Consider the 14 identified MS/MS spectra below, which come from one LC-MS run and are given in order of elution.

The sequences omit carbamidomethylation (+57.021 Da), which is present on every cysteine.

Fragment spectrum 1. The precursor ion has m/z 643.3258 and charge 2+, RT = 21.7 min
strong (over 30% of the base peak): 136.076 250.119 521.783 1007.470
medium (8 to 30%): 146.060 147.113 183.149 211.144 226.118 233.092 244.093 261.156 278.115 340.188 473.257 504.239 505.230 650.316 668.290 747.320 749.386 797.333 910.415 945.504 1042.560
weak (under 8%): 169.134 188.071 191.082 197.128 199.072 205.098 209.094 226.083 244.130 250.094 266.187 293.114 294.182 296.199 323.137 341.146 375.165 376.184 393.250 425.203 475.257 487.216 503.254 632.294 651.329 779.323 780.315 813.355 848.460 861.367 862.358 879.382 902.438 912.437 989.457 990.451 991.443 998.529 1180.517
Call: ENPPVVPQYDK
Conf.: 0.99
Close rivals: nothing close
Peak identities:
- 136.076: imm. Y
- 521.783: y9^2
- 650.316: y5
- 945.504: y8
- 147.113: y1
- 473.257: y8^2
- 244.093: b2
- 749.386: y6
- 1042.560: y9
- 226.083: b2-H2O
- 393.250: internal PPVV
- 244.130: y2-H2O
- 848.460: y7
- 294.182: internal PPV
- 323.137: b3-H2O
- 425.203: y3
- 296.199: internal PVV
- 341.146: b3
Looks chimeric with: NYPLEYEDNK, charge 2, m/z 642.79; its peaks: y2 261.156, b2 278.115, b3 375.165, y3 376.184, y4 505.230, y5 668.290, y6 797.333, y7 910.415, y8 1007.470

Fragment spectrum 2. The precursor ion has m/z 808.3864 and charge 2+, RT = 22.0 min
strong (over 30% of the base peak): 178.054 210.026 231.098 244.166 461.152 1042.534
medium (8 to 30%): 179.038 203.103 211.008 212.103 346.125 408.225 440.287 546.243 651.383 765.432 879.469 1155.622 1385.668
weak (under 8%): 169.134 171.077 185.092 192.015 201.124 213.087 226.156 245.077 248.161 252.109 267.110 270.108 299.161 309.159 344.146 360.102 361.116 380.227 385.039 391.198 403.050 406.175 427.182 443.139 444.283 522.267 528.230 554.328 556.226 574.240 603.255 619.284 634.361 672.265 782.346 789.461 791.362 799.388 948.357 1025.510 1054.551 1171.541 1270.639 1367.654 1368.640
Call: TEDDIYNNPNPVPK
Conf.: 0.99
Close rivals: nothing close
Peak identities:
- 244.166: y2
- 1042.534: y9
- 461.152: b4
- 231.098: b2
- 203.103: a2
- 651.383: y6
- 879.469: y8
- 440.287: y4
- 1385.668: y12
- 1155.622: y10
- 765.432: y7
- 212.103: internal NP
- 408.225: internal PNPV
- 546.243: a5
- 346.125: b3
- 574.240: b5
- 226.156: y2-H2O
- 443.139: b4-H2O
- 556.226: b5-H2O
- 1270.639: y11
- 948.357: b8-NH3
- 1025.510: y9-NH3
- 360.102: internal EDD
- 391.198: internal IYN
- 344.146: internal DDI
- 1368.640: y12-NH3
- 213.087: b2-H2O
- 245.077: internal ED
- 309.159: internal PNP
- 634.361: y6-NH3
- 554.328: y5
- 1367.654: y12-H2O

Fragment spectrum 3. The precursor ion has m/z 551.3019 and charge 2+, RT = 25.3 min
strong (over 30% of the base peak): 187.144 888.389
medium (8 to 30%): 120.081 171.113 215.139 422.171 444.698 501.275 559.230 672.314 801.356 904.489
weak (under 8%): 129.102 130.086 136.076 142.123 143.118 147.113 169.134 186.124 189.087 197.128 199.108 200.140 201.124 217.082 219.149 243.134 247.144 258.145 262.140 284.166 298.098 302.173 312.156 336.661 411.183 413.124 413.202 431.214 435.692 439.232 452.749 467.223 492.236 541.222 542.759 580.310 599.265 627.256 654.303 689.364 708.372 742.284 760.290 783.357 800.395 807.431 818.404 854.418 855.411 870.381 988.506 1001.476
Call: LGIEIEYHK
Conf.: 0.90
Close rivals: nothing close
Peak identities:
- 171.113: b2
- 147.113: y1
- 129.102: y1-H2O
- 143.118: a2
- 136.076: imm. Y
- 130.086: y1-NH3
- 818.404: y6
- 988.506: y8
- 689.364: y5
- 800.395: y6-H2O

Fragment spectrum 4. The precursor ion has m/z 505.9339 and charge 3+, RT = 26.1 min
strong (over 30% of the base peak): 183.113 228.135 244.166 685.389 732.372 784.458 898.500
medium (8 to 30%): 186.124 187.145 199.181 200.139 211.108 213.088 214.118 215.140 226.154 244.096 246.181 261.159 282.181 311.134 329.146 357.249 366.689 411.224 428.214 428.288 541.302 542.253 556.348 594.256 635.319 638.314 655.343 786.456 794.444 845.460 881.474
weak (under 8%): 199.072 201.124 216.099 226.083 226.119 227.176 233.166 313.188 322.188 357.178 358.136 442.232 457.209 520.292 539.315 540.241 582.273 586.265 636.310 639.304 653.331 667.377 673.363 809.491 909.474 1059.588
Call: NENVTLLPDMNKK
Conf.: 0.99
Close rivals: nothing close
Peak identities:
- 732.372: y6
- 366.689: y6^2
- 881.474: b8
- 244.096: b2
- 845.460: y7
- 635.319: y5
- 520.292: y4
- 540.241: b5-H2O
- 216.099: a2
- 358.136: b3
- 226.083: b2-H2O
- 457.209: b4
- 1059.588: y9
- 653.331: b6-H2O

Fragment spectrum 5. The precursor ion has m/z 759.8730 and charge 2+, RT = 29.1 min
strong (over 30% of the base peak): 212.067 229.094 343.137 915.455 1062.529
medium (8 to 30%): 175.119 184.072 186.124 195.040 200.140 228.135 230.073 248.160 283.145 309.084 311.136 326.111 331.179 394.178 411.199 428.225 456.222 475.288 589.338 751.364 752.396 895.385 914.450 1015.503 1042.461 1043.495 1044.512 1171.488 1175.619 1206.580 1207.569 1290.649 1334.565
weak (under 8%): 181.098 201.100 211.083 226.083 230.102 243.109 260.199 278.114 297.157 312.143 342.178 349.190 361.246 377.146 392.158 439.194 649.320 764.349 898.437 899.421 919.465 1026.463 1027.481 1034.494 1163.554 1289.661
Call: NNNIFYYNNLTK at M+1
Conf.: 0.90
Close rivals: nothing close
Peak identities:
- 229.094: b2
- 1062.529: y8
- 343.137: b3
- 915.455: y7
- 212.067: b2-NH3
- 752.396: y6
- 326.111: b3-NH3
- 200.140: internal NI-CO
- 1044.512: y8-H2O
- 589.338: y5
- 1175.619: y9
- 248.160: y2
- 456.222: b4
- 475.288: y4
- 228.135: internal NI
- 428.225: a4
- 342.178: internal NNI
- 1289.661: y10
- 439.194: b4-NH3
- 211.083: b2-H2O
- 392.158: internal YNN
- 278.114: internal YN
- 361.246: y3
- 898.437: y7-NH3
- 201.100: a2
Looks chimeric with: GKYEFMDMEEIK, charge 2, m/z 760.35; its peaks: b2 186.124, y2 260.199, b3 349.190, y5 649.320, y6 764.349, y8 1042.461, y10 1334.565

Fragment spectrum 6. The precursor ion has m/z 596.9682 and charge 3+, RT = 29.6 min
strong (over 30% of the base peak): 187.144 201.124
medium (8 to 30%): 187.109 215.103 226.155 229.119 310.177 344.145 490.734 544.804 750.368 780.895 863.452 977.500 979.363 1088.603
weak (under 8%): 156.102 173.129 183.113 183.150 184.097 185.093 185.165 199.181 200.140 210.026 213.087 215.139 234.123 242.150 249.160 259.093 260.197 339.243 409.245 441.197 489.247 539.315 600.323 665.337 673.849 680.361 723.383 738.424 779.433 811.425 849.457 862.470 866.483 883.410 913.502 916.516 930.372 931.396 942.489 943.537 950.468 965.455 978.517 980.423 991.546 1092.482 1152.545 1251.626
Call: DLDVEEPKLPEDVYK
Conf.: 0.99
Close rivals: nothing close
Peak identities:
- 201.124: a2
- 750.368: y6
- 344.145: b3
- 229.119: b2
- 780.895: y13^2
- 1088.603: y9
- 187.109: internal DV-CO
- 226.155: internal PK
- 544.804: y9^2
- 310.177: y2
- 863.452: y7
- 215.103: internal DV
- 723.383: y12^2
- 665.337: y11-NH3^2
- 259.093: internal EE
- 600.323: y10-H2O^2
- 339.243: internal PKL
- 673.849: y11^2
- 991.546: y8
- 409.245: y3
- 441.197: internal PEDV
- 680.361: internal PKLPED

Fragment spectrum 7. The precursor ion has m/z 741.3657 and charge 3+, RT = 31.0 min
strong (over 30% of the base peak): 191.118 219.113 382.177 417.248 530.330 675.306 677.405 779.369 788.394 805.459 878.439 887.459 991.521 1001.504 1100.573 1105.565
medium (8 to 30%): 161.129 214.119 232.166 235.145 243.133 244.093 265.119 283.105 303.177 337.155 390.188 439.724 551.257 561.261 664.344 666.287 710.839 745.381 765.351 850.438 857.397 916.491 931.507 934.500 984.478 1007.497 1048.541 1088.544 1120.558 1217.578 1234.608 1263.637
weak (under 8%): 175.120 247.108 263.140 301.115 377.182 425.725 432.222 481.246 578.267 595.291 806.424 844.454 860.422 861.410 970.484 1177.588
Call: LQNKEDEIMNYVNEIQNK
Conf.: 0.90
Close rivals: nothing close
Peak identities:
- 1234.608: y10-H2O
- 551.257: b9^2
- 1007.497: y8
- 745.381: y6
- 857.397: b7
- 970.484: b8
- 844.454: y7
Looks chimeric with: AFYVNVLNEEQR, charge 2, m/z 741.37; its peaks: y1 175.120, b2 219.113, y2 303.177, b3 382.177, y3 432.222, b4 481.246, y4 561.261, y5 675.306, y7 887.459, y8 1001.504

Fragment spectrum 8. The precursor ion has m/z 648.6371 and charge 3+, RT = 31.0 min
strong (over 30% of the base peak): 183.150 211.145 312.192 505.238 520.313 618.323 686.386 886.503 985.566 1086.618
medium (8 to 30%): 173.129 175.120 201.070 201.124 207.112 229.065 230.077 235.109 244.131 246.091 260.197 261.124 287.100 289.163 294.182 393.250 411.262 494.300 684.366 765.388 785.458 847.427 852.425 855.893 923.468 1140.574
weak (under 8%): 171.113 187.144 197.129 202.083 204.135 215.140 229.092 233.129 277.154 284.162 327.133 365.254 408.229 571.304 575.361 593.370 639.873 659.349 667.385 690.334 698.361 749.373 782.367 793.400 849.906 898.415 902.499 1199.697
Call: MNNSNDKPDNFFPYIK
Conf.: 0.90
Close rivals: nothing close
Peak identities:
- 520.313: y4
- 1140.574: y9
- 246.091: b2
- 260.197: y2
- 229.065: b2-NH3
- 849.906: y14^2
- 749.373: y12^2
- 898.415: y15-NH3^2
- 667.385: y5

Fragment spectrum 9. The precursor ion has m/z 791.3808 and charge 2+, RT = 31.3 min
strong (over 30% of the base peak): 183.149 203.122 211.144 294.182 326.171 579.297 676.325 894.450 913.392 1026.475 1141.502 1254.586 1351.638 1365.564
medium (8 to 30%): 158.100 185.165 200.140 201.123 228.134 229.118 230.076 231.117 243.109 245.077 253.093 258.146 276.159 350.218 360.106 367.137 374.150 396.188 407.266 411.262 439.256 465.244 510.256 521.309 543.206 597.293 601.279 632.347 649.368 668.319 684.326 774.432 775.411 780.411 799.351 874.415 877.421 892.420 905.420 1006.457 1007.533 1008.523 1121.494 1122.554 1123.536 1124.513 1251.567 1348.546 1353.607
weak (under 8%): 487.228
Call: MVPLDLNDSSSFEK
Conf.: 0.99
Close rivals: nothing close
Peak identities:
- 1141.502: y10
- 203.122: a2
- 676.325: y12^2
- 326.171: internal PLD
- 1351.638: y12
- 913.392: y8
- 1254.586: y11
- 1026.475: y9
- 684.326: y6
- 231.117: b2
- 799.351: y7
- 258.146: y2-H2O
- 597.293: y5
- 439.256: internal PLDL
- 510.256: y4
- 276.159: y2
Looks chimeric with: IVHDNPDTNDEDINMQNLFK, charge 3, m/z 791.37; its peaks: y2 294.182, b3 350.218, y3 407.266, b4 465.244, y4 521.309, y5 649.368, y6 780.411, b8 892.420, y7 894.450, b9 1006.457, y8 1007.533, b10 1121.494, b12 1365.564

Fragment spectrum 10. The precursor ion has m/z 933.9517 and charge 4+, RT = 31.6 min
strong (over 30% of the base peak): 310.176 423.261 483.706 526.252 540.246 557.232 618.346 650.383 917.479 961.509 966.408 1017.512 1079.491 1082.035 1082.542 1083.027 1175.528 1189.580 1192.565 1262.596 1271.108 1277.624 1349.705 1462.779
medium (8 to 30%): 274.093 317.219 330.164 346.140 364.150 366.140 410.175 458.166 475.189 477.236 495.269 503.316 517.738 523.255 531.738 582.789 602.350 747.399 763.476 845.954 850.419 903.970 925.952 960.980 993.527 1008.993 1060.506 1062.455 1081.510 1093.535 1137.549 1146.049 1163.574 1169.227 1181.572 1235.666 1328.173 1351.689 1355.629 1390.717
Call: NDNNVGTHNIIYSQENNDDLLNNKDDINIIYK
Conf.: 0.99
Close rivals: nothing close
Peak identities:
- 1079.491: b10
- 310.176: y2
- 1192.565: b11
- 1271.108: y21^2
- 1082.542: y18^2 isotope
- 966.408: b9
- 540.246: b10^2
- 1189.580: y20^2
- 423.261: y3
- 483.706: b9^2
- 1017.512: y17^2
- 1262.596: y21-NH3^2
- 1349.705: y11
- 1082.035: y18^2
- 557.232: b5
- 650.383: y5
- 1462.779: y12
- 1062.455: b10-NH3
- 1137.549: y19-NH3^2
- 993.527: y8
- 458.166: b4
- 845.954: y14^2
- 1146.049: y19^2
- 531.738: b10-NH3^2
- 1235.666: y10
- 1355.629: b12
- 763.476: y6
- 475.189: b9-NH3^2
- 1008.993: y17-NH3^2

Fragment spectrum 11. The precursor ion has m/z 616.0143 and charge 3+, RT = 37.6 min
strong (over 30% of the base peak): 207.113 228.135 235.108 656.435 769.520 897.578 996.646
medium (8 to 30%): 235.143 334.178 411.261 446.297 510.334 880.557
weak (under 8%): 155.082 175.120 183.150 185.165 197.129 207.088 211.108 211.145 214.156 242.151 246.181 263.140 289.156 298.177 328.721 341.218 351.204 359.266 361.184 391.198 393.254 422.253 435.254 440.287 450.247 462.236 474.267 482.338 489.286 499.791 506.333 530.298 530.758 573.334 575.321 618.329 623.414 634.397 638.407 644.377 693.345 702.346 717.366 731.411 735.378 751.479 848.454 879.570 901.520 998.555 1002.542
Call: GAALHPSTIPGLLEVGWK
Conf.: 0.90
Close rivals: nothing close
Peak identities:
- 499.791: y9^2
- 998.555: y9
- 901.520: y8
- 735.378: b8
- 731.411: y6
- 450.247: b5
- 848.454: b9
- 717.366: b8-H2O
- 618.329: y5
- 1002.542: b11
- 489.286: y4
- 422.253: a5
Looks chimeric with: AYVQLPISLVK, charge 2, m/z 615.88; its peaks: b2 235.108, y2 246.181, b3 334.178, y3 359.266, y4 446.297, b4 462.236, b5 575.321, y6 656.435, y7 769.520, y8 897.578, y9 996.646

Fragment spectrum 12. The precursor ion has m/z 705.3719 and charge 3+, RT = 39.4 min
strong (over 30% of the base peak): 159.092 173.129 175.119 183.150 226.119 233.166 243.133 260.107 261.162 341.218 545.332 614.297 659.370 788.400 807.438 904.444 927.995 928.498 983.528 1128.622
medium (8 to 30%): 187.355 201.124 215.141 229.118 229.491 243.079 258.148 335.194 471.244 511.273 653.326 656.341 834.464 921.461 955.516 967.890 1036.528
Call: MQLEFSHILNLENPITSK
Conf.: 0.90
Close rivals: nothing close
Peak identities:
- 260.107: b2
- 1128.622: y10
- 159.092: y3-H2O^2
- 928.498: y16^2 isotope
- 545.332: y5
- 341.218: internal ILN
- 983.528: y17-NH3^2
- 659.370: y6
- 788.400: y7
- 927.995: y16^2
- 335.194: y3
- 243.079: b2-NH3

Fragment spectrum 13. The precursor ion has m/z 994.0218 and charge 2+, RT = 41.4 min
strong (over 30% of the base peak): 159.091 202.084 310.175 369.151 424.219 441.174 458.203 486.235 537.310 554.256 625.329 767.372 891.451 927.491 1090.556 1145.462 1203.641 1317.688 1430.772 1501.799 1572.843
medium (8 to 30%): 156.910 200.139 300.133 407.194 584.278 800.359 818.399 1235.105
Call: VSNNAALNLYYNLLNYK
Conf.: 0.99
Close rivals: nothing close
Peak identities:
- 1501.799: y12
- 1317.688: y10
- 1090.556: y8
- 1430.772: y11
- 927.491: y7
- 424.219: y3
- 537.310: y4
- 1572.843: y13
- 202.084: internal SN
- 1203.641: y9
- 486.235: b5
- 441.174: internal YYN
- 767.372: b8-NH3
- 310.175: y2
- 300.133: internal NNA
- 407.194: y3-NH3

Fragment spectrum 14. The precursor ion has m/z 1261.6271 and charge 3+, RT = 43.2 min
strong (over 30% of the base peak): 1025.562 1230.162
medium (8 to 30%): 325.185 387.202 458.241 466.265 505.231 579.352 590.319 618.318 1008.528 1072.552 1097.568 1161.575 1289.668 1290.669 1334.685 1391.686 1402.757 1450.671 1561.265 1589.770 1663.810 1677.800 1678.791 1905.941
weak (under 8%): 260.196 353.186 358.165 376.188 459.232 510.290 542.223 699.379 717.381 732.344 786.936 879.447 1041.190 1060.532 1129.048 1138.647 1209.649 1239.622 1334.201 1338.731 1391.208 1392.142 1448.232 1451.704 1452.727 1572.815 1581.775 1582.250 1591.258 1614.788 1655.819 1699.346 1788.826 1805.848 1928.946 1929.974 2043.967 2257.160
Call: SLWAFGPENNSPNILVDDSLFQETNKENLYSIK
Conf.: 0.90
Close rivals: nothing close
Peak identities:
- 1290.669: y22^2
- 458.241: b4
- 387.202: b3
- 1450.671: b26-NH3^2
- 1589.770: y28^2
- 1561.265: y27^2
- 325.185: internal PNI
- 2043.967: y17
- 510.290: y4
- 1209.649: y10
- 1334.201: y23^2
- 1928.946: y16
- 1448.232: y25^2
- 260.196: y2
- 1391.208: y24^2
- 542.223: internal PENNS

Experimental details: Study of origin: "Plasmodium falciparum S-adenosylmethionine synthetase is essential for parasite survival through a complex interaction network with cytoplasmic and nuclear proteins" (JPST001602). The study characterises S-adenosylmethionine synthetase (PfSAMS) of Plasmodium falciparum with a conditional knockdown and proximity-dependent biotin identification (BioID). Parasite lines expressing PfSAMS fused to GFP-BirA were biotin-labelled, and biotinylated proteins from schizonts or gametocytes were enriched on streptavidin and compared with controls to define the PfSAMS interaction network. Recorded for this sample: organism: Plasmodium falciparum; strain: NF54; extract: streptavidin pull-down of biotinylated proteins; method: nanoLC-MS/MS Orbitrap Exploris 480 DDA positive mode. Proteins were subjected to digestion with trypsin. Ions fragmented via HCD.